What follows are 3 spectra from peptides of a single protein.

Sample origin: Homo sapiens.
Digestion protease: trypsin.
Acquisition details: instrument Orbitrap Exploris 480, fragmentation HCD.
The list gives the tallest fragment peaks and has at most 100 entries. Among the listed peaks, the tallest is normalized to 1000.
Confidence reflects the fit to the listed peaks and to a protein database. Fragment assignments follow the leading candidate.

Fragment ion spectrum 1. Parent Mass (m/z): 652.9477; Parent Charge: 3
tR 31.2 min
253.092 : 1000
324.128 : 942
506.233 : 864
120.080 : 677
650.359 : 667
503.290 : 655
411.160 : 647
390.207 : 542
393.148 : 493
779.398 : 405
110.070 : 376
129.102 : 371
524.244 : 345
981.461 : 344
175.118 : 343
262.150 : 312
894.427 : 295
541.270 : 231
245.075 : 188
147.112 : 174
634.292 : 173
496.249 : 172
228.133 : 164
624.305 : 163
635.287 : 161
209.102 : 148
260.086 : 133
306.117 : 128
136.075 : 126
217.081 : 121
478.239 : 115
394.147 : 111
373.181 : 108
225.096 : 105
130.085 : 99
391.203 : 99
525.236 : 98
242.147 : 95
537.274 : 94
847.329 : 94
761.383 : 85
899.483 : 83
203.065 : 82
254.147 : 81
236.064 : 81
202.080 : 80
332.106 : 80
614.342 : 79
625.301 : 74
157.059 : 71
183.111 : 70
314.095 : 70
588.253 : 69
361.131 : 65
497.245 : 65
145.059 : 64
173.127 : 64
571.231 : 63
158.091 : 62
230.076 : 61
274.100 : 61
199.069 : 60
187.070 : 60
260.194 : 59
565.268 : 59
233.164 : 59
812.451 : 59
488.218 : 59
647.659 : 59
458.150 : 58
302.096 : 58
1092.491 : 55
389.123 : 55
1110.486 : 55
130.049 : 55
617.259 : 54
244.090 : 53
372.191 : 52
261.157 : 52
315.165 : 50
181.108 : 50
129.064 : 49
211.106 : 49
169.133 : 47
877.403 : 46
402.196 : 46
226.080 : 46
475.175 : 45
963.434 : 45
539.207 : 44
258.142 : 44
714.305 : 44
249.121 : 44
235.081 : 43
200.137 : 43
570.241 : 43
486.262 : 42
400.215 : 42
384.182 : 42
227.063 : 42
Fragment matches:
175.12: y1 +R
262.15: y2 +S
390.21: y3 +Q
503.29: y4 +L
650.36: y5 +F
779.40: y6 +E
894.43: y7 +D
981.46: y8 +S
228.13: b2 +IN
315.17: b3 +S
402.20: b4 +S
588.25: b6 +GE
158.09: y1-NH3
373.18: y3-NH3
486.26: y4-NH3
761.38: y6-H2O
877.40: y7-NH3
1092.49: y9-H2O
211.11: b2-NH3
384.18: b4-H2O
571.23: b6-NH3
714.31: b8-H2O
200.14: a2
260.09: int SGD
274.10: int SGE
302.10: int GDE
314.10: int DES-H2O
332.11: int DES
361.13: int SSGE
120.08: immonium F
Ranking:
1) INSSGESGDESDEFLQSR	0.99

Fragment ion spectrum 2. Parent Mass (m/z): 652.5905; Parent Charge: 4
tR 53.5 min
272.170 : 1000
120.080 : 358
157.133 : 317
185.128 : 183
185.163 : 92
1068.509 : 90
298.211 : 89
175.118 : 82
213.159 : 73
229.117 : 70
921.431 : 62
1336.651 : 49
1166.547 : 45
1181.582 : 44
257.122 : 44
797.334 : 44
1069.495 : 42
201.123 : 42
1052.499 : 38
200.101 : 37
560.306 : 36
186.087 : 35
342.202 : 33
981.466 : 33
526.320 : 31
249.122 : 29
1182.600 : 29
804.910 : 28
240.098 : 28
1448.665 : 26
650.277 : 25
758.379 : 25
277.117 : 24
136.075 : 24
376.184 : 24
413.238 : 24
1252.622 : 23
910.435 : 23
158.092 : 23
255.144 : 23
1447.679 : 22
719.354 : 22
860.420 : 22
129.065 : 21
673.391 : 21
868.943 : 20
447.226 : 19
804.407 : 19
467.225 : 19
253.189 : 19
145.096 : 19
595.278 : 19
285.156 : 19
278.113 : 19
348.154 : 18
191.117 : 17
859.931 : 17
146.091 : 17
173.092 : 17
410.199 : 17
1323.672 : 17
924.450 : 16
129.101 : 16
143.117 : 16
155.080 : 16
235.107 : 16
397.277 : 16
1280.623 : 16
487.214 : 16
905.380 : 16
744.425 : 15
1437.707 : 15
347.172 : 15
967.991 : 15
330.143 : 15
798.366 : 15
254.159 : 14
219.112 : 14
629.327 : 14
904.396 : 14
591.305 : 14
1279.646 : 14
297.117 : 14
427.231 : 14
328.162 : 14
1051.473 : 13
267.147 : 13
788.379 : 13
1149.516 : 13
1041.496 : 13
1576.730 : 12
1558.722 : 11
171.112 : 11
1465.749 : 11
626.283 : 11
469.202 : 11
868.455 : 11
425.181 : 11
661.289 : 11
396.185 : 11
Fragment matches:
175.12: y1 +R
272.17: y2 +P
629.33: y5 +NKD
758.38: y6 +E
921.43: y7 +Y
1068.51: y8 +F
1181.58: y9 +L
591.31: y9(2+)
1252.62: y10 +A
1323.67: y11 +A
1437.71: y12 +N
719.35: y12(2+)
804.41: y14(2+) +GL
967.99: y17(2+) +AQQ
185.13: b2 +AI
298.21: b3 +I
397.28: b4 +V
526.32: b5 +E
673.39: b6 +F
744.43: b7 +A
158.09: y1-NH3
254.16: y2-H2O
255.14: y2-NH3
1051.47: y8-NH3
859.93: y15-NH3(2+)
157.13: a2
143.12: int GL-CO
171.11: int GL
185.16: int IV-CO
186.09: int QG
191.12: int FA-CO
200.10: int AQ
201.12: int VE-CO
213.16: int IV
219.11: int FA
229.12: int VE
249.12: int EF-CO
257.12: int QQ
277.12: int EF
285.16: int GLN
328.16: int AQQ
330.14: int EFA-H2O
342.20: int IVE
347.17: int FAQ
348.15: int EFA
376.18: int VEF
427.23: int QQGL
487.21: int ENKD
120.08: immonium F
136.08: immonium Y
804.91: y14(2+) iso1
Ranking:
1) AIIVEFAQQGLNAALFYENKDPR	0.99

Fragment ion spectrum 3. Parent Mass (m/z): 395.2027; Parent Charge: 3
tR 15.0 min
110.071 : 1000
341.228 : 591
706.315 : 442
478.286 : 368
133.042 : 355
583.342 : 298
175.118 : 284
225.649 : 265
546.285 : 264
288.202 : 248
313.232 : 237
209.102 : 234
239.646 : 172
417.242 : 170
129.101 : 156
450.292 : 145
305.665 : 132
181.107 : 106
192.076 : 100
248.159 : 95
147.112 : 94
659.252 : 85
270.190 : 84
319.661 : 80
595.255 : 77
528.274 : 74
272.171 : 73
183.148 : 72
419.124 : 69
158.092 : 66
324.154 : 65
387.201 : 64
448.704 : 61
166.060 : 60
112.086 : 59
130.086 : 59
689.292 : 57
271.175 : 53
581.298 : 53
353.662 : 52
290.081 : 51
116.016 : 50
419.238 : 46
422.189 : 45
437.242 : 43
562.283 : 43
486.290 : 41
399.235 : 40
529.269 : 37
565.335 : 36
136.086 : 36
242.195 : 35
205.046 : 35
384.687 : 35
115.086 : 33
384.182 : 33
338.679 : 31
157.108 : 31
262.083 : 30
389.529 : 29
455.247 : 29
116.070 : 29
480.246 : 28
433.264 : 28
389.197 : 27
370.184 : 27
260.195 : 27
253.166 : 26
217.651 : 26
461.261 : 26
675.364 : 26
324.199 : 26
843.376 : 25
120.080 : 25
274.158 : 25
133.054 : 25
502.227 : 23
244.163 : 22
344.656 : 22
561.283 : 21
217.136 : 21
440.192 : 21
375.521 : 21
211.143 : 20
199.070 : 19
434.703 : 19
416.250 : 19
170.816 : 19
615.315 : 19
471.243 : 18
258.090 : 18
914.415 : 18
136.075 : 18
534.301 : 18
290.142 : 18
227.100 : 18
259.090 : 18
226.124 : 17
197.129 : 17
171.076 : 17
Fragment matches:
175.12: y1 +R
288.20: y2 +L
417.24: y3 +E
546.29: y4 +E
706.32: y5 +C[Carbamidomethyl]
353.66: y5(2+)
843.38: y6 +H
422.19: y6(2+)
914.42: y7 +A
270.19: b2 +RL
341.23: b3 +A
478.29: b4 +H
239.65: b4(2+)
319.66: b5(2+) +C[Carbamidomethyl]
384.18: b6(2+) +E
448.70: b7(2+) +E
157.11: y1-H2O
158.09: y1-NH3
271.18: y2-NH3
399.24: y3-H2O
528.27: y4-H2O
689.29: y5-NH3
344.66: y5-H2O(2+)
253.17: b2-NH3
324.20: b3-NH3
461.26: b4-NH3
440.19: b7-NH3(2+)
242.20: a2
313.23: a3
450.29: a4
389.20: precursor-H2O(3+)
389.53: precursor-NH3(3+)
181.11: int AH-CO
209.10: int AH
259.09: int EE
262.08: int C[Carbamidomethyl]E-CO
290.08: int C[Carbamidomethyl]E
419.12: int C[Carbamidomethyl]EE
110.07: immonium H
112.09: immonium R-NH3
133.04: immonium C(cam)
Ranking:
1) RLAHC[Carbamidomethyl]EELR	0.99

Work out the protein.
Eukaryotic translation initiation factor 5B (EIF5B, O60841).

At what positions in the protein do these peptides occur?
INSSGESGDESDEFLQSR (180-197), AIIVEFAQQGLNAALFYENKDPR (793-815), RLAHCEELR (849-857).

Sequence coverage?
The coverage comes to 50 of 1220 residues, or 4%.